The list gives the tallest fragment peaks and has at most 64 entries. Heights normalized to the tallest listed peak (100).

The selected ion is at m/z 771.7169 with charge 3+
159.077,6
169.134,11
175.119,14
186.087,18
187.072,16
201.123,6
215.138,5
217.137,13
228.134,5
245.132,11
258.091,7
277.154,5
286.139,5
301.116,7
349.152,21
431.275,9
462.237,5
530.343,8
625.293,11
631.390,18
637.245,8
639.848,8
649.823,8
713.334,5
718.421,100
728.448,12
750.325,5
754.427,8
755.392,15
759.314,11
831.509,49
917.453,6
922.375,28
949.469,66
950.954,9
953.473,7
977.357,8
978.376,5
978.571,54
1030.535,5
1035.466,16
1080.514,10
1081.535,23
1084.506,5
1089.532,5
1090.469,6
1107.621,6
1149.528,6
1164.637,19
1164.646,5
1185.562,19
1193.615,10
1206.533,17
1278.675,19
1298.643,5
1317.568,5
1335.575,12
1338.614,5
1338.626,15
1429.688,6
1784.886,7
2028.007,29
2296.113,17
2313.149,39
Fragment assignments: y1 +R = 175.119, y3 +QK = 431.275, y4 +V = 530.343, y5 +T = 631.390, y6 +S = 718.421, y7 +I = 831.509, y8 +F = 978.571, y9 +E = 1107.621, y10 +G = 1164.637, y11 +N = 1278.675, y11++ = 639.848, y15 = 1784.886, y17 +KD = 2028.007, b2 +DA = 187.072, b3 +V = 286.139, b7 = 759.314, b8 +Y = 922.375, b9 +L = 1035.466, b11 +NG = 1206.533, b12 +E = 1335.575, b12-H2O = 1317.568, a2 = 159.077, prec = 2313.149, int IS = 201.123, int LN = 228.134, int YL = 277.154, int NGE = 301.116
Suggested sequence: DAVKDDDYLNGEFISTVQKR
Confidence: secure, 99%
Close rivals: -
Mods: none
Chemical formula: C100H157N27O36
Theoretical neutral mass: 2312.1285 Da
Precursor mass error: +0.2 ppm
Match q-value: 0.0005
Observed mass: 2312.129 Da

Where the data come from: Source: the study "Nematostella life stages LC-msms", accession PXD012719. The sample was prepared from Nematostella vectensis. Enzymatic digestion was performed using trypsin. The instrument used was Q Exactive. Processing: isotope clusters collapsed and converted to charge 1; other peaks left as measured.